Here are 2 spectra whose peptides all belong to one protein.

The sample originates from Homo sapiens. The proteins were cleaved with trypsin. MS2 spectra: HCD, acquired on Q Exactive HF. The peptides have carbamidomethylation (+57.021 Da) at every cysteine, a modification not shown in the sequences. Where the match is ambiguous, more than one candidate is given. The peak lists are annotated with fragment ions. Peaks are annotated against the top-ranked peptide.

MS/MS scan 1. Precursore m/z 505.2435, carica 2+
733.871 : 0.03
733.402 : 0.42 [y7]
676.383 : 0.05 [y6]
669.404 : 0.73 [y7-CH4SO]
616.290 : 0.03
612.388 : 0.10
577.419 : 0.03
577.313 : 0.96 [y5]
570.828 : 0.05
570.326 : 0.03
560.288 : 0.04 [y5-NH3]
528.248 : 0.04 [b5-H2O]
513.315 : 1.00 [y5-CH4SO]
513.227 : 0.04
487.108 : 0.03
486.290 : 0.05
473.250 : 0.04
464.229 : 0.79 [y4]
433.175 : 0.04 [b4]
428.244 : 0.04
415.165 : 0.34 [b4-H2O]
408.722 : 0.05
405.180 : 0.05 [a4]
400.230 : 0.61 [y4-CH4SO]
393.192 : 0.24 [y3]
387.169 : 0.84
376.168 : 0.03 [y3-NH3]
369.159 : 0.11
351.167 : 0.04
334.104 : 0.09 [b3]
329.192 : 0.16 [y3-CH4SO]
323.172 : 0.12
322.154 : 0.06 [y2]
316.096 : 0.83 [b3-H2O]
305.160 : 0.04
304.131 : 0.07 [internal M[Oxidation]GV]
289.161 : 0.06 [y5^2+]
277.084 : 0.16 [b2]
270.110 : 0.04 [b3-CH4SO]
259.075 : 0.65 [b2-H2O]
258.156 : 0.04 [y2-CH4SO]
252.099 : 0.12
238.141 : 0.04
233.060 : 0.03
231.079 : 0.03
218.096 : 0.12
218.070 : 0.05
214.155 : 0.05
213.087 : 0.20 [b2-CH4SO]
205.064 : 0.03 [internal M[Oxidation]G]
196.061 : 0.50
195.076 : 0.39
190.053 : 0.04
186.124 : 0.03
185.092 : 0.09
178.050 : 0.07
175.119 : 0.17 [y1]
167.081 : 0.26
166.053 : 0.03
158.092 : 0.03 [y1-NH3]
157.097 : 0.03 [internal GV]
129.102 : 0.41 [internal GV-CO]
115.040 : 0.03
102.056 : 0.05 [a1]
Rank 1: EM[Oxidation]GVIAAM[Oxidation]R
Probability: 99%
Not ruled out: -

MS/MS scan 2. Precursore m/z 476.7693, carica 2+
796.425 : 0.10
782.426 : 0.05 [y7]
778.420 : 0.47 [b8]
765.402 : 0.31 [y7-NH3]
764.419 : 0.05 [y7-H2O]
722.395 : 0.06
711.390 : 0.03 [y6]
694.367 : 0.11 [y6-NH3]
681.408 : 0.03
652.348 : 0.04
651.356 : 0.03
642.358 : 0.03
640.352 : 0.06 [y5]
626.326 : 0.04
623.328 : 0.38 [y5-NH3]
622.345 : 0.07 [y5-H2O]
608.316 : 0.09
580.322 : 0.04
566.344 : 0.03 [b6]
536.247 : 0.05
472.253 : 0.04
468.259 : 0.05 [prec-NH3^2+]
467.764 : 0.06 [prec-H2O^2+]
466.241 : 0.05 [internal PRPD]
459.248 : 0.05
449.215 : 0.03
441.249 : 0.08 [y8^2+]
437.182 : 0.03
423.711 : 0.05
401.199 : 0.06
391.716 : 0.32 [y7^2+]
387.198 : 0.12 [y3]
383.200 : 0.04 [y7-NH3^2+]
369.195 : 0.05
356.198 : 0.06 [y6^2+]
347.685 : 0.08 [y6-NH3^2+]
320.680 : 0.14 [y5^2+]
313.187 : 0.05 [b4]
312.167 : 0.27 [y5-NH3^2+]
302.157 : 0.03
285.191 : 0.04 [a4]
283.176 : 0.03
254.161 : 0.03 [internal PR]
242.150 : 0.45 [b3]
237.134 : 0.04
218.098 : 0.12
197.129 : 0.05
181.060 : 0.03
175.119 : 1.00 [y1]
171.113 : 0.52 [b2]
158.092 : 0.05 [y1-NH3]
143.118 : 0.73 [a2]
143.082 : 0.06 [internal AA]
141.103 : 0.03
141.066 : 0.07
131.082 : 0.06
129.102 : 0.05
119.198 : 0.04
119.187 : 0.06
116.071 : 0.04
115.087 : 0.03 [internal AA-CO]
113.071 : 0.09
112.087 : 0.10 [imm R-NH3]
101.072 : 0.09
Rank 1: AVAAPRPDR
Probability: 99%
Not ruled out: -

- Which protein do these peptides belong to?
  Cold shock domain-containing protein E1 (CSDE1, O75534).

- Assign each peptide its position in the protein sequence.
  EMGVIAAMR (349-357), AVAAPRPDR (744-752).

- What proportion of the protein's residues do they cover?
  Sequence coverage: 18/798 residues, 2%.